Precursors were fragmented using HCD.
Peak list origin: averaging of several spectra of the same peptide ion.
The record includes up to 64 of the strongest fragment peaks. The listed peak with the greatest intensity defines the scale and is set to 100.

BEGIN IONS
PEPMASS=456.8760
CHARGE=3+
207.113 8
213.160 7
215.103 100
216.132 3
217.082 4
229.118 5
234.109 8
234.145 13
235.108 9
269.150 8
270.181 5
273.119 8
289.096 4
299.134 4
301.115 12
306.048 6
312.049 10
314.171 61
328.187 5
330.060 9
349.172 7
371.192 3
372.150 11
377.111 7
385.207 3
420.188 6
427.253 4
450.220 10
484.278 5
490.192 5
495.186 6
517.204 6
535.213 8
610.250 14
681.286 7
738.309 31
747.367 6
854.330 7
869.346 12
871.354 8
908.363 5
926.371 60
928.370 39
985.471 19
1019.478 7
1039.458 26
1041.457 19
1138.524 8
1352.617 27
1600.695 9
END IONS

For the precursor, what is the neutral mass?
1367.606 Da = 3 × (m/z − 1.00728).

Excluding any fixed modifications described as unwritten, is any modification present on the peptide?
Affirmative: oxidation on M6 and carbamidomethylation on C9.

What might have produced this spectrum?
{"DVVIGM[Oxidation]GAC[Carbamidomethyl]TDSK": "99%"}

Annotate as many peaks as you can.
- 215.103: b2
- 216.132: y2-H2O
- 234.145: y2
- 270.181: internal-VIG
- 289.096: internal-GAC[Carbamidomethyl]
- 314.171: b3
- 349.172: y3
- 377.111: internal-C[Carbamidomethyl]TD
- 427.253: b4
- 450.220: y4
- 484.278: b5
- 610.250: y5
- 681.286: y6
- 738.309: y7

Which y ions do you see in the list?
y2, y3, y4, y5, y6 and y7.

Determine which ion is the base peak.
m/z 215.103 is b2: the first 2 residues (DV), charge 1+.

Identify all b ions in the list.
b2, b3, b4 and b5.

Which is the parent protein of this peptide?
Purine nucleoside phosphorylase DeoD-type (deoD, P0ABP8), residues 103 to 115.